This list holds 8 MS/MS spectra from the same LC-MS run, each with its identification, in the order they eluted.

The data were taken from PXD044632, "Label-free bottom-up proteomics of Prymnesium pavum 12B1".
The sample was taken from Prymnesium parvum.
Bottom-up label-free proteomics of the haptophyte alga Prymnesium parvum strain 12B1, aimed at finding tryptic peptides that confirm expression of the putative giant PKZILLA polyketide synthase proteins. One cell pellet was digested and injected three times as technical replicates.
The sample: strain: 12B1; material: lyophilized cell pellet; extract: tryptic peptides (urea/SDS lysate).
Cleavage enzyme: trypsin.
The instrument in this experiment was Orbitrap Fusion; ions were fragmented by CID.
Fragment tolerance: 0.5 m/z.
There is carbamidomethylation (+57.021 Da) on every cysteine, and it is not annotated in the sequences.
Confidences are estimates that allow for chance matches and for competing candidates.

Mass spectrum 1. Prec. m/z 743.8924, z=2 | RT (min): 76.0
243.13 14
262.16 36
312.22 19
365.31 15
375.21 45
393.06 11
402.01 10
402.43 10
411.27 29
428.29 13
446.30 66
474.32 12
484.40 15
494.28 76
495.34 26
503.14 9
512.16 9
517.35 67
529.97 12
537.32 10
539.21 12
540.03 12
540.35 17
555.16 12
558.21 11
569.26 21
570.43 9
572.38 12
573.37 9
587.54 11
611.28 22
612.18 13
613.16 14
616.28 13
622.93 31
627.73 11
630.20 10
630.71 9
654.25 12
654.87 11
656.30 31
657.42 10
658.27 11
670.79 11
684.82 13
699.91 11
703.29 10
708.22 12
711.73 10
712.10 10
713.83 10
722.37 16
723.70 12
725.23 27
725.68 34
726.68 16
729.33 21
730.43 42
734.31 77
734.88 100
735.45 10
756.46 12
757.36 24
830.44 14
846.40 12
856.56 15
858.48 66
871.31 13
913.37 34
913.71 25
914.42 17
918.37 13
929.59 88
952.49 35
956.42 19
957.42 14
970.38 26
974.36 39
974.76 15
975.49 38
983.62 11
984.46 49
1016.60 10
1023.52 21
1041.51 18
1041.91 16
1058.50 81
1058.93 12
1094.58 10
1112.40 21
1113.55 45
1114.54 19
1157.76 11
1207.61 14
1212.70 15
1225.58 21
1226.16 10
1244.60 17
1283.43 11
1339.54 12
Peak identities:
y2 262.16
y3 375.21
y4 446.30
y5 517.35
y6 616.28
y7 730.43
y8 858.48
y9 929.59
y10 1058.50
y10²⁺ 529.97
y11 1157.76
y12 1244.60
y12²⁺ 622.93
b2 243.13
b5 558.21
b7 757.36
b10 1041.51
b12 1225.58
y4-H2O 428.29
b3-H2O 312.22
b4-H2O 411.27
b5-H2O 540.35
b6-H2O 611.28
b9-H2O 952.49
b10-H2O 1023.52
b11-H2O 1094.58
b12-H2O 1207.61
parent-H2O²⁺ 734.88
Peptide matches:
1) ELSVEAQNVAALSR (near certain)
Molecular formula: C62H107N19O23; Order taken from the database: E1-L2, S13-R14

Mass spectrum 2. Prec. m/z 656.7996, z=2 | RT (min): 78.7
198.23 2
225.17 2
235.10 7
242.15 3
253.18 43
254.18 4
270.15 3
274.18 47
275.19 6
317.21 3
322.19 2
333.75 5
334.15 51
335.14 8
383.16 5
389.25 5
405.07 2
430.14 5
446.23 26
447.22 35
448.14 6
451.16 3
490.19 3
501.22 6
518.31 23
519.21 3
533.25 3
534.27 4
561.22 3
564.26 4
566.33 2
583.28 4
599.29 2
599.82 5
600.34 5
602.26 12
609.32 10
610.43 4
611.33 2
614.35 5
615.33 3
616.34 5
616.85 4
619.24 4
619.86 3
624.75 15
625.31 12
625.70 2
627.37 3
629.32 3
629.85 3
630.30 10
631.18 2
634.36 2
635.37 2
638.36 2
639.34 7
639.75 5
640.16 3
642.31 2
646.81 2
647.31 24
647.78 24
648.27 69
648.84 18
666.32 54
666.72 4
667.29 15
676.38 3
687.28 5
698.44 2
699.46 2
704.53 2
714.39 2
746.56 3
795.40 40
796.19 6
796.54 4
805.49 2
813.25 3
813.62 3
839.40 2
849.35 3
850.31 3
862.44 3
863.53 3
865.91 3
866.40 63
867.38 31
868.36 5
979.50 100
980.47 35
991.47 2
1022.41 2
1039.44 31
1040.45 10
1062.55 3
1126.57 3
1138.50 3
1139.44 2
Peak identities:
y2 274.18
y3 389.25
y4 446.23
y5 609.32
y6 666.32
y7 795.40
y8 866.40
y9 979.50
y10 1126.57
b2 334.15
b3 447.22
b4 518.31
b5 647.31
b9 1039.44
b10 1138.50
b5-H2O 629.32
b5-NH3 630.30
a6 676.38
a7 839.40
parent-H2O²⁺ 648.27
b3 iso1 448.14
b4 iso1 519.21
y5 iso1 610.43
b5-NH3 iso1 631.18
y9 iso1 980.47
b9 iso1 1040.45
b10 iso1 1139.44
Peptide matches:
1) WM(ox)IAEGYGDVR (near certain)
Molecular formula: C58H85N15O18S; Order taken from the database: none

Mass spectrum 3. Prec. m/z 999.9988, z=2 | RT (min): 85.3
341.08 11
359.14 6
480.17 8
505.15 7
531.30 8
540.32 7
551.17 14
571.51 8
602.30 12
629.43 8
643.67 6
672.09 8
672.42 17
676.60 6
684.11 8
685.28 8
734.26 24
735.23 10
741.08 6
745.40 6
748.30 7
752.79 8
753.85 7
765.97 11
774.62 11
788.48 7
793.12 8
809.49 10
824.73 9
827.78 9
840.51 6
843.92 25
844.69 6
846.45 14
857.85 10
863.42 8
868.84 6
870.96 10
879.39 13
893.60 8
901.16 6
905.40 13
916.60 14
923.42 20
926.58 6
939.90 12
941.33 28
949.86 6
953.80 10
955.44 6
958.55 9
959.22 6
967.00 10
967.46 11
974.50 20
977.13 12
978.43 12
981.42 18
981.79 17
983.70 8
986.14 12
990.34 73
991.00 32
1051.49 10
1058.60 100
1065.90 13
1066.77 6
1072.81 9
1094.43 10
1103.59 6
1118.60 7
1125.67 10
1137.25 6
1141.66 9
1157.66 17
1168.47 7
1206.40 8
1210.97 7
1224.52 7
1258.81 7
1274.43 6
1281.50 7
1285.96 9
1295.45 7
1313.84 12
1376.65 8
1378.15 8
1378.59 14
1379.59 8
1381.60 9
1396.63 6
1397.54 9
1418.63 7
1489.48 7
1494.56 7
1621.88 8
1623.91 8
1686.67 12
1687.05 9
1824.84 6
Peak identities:
y5 531.30
y7 745.40
y10 1058.60
y11 1157.66
y12 1258.81
y16 1686.67
y16²⁺ 843.92
y17²⁺ 879.39
b10 941.33
b12 1125.67
b19 1824.84
b10-H2O 923.42
parent-H2O²⁺ 991.00
Peptide matches:
1) GAIAPDDTTVPSEDVLAATR (very likely)
Molecular formula: C84H139N23O33; Order taken from the database: G1-I3, P5-T8, P11-S12, D14-V15, L16-T19

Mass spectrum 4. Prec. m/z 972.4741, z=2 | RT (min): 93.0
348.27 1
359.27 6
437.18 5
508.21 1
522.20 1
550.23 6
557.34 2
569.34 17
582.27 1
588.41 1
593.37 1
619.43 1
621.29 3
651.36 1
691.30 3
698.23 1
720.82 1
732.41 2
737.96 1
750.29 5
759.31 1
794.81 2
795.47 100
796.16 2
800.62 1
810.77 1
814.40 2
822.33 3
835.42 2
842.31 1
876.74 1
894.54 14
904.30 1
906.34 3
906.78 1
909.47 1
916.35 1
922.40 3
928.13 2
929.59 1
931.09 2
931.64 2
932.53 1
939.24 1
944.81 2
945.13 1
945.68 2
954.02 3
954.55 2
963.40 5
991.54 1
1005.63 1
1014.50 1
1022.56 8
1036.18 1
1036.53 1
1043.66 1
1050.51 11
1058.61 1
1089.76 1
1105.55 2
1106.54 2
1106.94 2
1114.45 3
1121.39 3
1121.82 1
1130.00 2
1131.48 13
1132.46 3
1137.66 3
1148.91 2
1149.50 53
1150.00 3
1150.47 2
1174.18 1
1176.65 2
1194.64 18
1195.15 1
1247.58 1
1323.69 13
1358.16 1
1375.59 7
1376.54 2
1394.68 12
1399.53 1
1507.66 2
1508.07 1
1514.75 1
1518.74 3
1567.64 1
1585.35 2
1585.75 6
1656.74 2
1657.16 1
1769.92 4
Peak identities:
y3 359.27
y5 569.34
y7 795.47
y8 894.54
y9 1022.56
y10 1137.66
y11 1194.64
y12 1323.69
y13 1394.68
b3 437.18
b4 550.23
b5 621.29
b6 750.29
b8 922.40
b9 1050.51
b10 1149.50
b12 1375.59
b14 1585.75
b15 1656.74
b16 1769.92
b6-H2O 732.41
b10-H2O 1131.48
parent-H2O²⁺ 963.40
b12 iso1 1376.54
Peptide matches:
1) FCEIAEGDQVPEPLAIR (near certain)
Molecular formula: C85H134N22O28S; Order taken from the database: F1-E3, P11-E12, P13-L14

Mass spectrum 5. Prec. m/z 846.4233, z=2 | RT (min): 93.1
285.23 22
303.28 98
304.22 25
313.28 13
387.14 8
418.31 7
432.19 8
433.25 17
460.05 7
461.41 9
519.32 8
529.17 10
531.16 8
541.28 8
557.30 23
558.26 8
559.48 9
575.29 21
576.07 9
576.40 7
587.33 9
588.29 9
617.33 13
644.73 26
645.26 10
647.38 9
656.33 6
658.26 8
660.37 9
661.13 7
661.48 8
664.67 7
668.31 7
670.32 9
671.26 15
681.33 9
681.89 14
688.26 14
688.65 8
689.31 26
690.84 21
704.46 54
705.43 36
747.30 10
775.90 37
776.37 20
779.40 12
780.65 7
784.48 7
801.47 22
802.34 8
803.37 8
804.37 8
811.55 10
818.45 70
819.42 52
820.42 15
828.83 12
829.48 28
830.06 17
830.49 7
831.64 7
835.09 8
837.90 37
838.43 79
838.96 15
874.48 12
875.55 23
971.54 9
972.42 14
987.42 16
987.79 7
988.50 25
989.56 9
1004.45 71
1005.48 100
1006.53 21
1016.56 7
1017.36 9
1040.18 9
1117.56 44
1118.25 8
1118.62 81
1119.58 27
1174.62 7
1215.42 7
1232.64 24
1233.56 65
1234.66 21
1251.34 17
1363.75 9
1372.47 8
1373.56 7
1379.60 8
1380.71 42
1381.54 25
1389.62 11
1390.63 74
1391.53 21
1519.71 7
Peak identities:
y2 303.28
y3 418.31
y4 519.32
y5 647.38
y6 704.46
y7 818.45
y8 1004.45
y9 1117.56
y9²⁺ 559.48
y10 1232.64
y11 1379.60
b4 313.28
b6 575.29
b7 688.26
b8 874.48
b9 988.50
b13 1389.62
b6-H2O 557.30
b7-H2O 670.32
b9-NH3 971.54
a5 432.19
a7 660.37
a4 or y2-H2O 285.23
parent-H2O²⁺ 837.90
b6-H2O iso1 558.26
b9 iso1 989.56
Peptide matches:
1) AAGLFDLWNGQTDKR (near certain)
Molecular formula: C75H114N22O23; Order taken from the database: A1-L4, K14-R15

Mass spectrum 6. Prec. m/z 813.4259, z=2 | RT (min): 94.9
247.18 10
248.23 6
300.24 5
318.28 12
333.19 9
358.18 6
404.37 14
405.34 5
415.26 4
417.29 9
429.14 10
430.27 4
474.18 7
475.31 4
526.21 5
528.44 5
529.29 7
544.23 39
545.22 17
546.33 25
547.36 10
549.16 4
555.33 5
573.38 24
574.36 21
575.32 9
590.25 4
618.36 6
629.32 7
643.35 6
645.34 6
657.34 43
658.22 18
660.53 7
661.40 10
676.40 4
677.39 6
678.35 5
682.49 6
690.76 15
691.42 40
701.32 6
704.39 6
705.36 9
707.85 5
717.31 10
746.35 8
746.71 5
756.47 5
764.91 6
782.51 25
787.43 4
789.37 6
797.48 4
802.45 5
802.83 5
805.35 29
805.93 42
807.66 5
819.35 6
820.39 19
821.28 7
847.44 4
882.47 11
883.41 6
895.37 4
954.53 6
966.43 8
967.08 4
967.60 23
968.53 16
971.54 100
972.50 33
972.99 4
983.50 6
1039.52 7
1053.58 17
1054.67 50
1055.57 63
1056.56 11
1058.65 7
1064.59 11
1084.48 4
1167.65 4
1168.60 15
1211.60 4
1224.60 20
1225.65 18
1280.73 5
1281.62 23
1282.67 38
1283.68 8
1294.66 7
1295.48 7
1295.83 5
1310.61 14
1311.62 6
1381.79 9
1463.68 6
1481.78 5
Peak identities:
y3 333.19
y4 404.37
y7 704.39
y8 819.35
y9 966.43
y10 1053.58
y13 1280.73
b2 247.18
b6 573.38
b7 660.53
y8-NH3 802.45
b6-H2O 555.33
b8-H2O 789.37
a3 318.28
y4 iso1 405.34
Peptide matches:
1) VFVGGLSFDSNVASVK (very likely)
Molecular formula: C74H116N18O23; Order taken from the database: V1-F2, G4-L6, S10-V12, S14-K16

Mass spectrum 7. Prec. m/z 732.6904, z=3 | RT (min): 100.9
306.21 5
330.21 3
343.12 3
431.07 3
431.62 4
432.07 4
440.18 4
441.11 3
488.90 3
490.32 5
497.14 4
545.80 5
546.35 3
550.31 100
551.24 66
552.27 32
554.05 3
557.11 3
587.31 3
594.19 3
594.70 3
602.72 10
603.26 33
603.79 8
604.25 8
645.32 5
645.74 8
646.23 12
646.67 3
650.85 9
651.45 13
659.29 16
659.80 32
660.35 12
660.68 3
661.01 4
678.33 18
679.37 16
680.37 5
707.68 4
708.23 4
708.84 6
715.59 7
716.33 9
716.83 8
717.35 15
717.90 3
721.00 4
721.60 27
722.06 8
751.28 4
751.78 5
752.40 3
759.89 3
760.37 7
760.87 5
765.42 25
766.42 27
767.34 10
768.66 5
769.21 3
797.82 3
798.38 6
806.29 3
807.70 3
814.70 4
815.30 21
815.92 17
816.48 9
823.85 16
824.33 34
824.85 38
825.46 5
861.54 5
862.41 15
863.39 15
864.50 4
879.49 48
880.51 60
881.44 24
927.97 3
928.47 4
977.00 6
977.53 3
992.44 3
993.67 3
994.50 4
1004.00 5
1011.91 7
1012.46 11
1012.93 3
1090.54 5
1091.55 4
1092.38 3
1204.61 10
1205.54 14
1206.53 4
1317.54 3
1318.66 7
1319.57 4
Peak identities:
y7 765.42
y10²⁺ 546.35
y12²⁺ 659.80
y15²⁺ 815.30
y18²⁺ 1004.00
b6 751.28
b7 879.49
b12²⁺ 716.33
b7-NH3 862.41
b10²⁺ or y11²⁺ 602.72
y12-NH3²⁺ or y12-H2O²⁺ 650.85
y11 or b10 1204.61
Peptide matches:
1) (ac)-M(ox)CCGALQLLVARGDLYAAR (very likely)
Molecular formula: C92H154N28O28S3; Order taken from the database: C2-G4, A5-L6, V10-R12, G13-R19

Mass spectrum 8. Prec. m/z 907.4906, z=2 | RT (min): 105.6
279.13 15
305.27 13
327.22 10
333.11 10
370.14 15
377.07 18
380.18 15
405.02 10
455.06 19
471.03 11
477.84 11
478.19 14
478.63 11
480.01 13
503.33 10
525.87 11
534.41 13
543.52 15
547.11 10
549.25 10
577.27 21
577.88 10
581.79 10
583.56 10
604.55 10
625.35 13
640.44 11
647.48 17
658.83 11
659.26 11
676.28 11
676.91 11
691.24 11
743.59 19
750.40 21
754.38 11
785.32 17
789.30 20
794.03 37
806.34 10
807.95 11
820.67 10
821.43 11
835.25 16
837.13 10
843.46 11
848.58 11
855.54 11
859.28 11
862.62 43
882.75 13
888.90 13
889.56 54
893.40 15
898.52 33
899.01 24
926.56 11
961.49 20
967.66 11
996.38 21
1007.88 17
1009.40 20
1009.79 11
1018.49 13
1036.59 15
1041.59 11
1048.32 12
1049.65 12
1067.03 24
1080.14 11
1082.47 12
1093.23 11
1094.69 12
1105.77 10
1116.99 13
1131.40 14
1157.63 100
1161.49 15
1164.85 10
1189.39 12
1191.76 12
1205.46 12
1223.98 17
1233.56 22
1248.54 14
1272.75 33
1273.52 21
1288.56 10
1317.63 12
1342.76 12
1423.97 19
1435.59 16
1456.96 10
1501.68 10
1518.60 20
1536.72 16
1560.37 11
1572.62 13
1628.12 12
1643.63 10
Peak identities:
y7 862.62
y8 961.49
y10 1157.63
b8 754.38
b11 1009.40
b13 1342.76
b15-H2O 1536.72
b7-NH3 or y5-H2O 640.44
parent-H2O²⁺ 898.52
Peptide matches:
1) GLATSLNPVVGFWDPLK (near certain)
Molecular formula: C86H132N20O23; Order taken from the database: G1-N7, F12-W13, D14-K17